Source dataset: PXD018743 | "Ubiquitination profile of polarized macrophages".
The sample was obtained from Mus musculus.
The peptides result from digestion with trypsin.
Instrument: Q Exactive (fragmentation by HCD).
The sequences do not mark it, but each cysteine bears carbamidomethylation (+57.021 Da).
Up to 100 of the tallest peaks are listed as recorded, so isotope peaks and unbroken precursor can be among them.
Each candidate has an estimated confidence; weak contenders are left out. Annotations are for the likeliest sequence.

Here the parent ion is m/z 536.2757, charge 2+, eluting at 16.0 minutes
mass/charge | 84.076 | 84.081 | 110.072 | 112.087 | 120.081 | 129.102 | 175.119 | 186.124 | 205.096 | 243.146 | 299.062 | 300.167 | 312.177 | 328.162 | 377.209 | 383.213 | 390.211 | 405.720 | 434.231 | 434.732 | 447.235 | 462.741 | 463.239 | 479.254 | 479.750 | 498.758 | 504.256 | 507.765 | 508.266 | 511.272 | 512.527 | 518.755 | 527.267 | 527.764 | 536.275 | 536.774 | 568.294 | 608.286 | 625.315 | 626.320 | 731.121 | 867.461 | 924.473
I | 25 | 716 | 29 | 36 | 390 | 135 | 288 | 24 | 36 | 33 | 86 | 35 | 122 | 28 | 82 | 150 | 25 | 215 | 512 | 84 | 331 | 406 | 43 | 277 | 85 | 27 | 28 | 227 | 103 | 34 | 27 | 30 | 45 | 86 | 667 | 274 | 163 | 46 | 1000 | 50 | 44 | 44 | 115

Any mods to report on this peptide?
Yes, as follows: a diglycine remnant of ubiquitin on K3.

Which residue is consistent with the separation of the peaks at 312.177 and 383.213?
Gap: 71.036 | Match: alanine (A) | Residue mass: 71.037

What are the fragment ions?
  110.072 imm(H)
  112.087 imm(R-NH3)
  120.081 imm(F)
  175.119 y1
  205.096 b2
  300.167 internal GK[GG]
  312.177 y2
  383.213 y3
  434.231 y7 2+
  434.732 y7 2+ 13C
  447.235 b3
  462.741 y8 2+
  463.239 y8 2+ 13C
  504.256 b4
  511.272 y4
  527.267 precursor-H2O 2+
  527.764 precursor-NH3 2+
  536.275 precursor 2+
  536.774 precursor 2+ 13C
  568.294 y5
  608.286 y6-NH3
  625.315 y6
  626.320 y6 13C
  867.461 y7
  924.473 y8

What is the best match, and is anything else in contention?
- FGK[GG]GGQAHR, probability 99%

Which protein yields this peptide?
Succinate dehydrogenase [ubiquinone] flavoprotein subunit, mitochondrial (Sdha, Q8K2B3), residues 180 to 188.

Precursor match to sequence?
A theoretical m/z of 536.2758 puts the error at -0.1 ppm.

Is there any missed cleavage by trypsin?
None.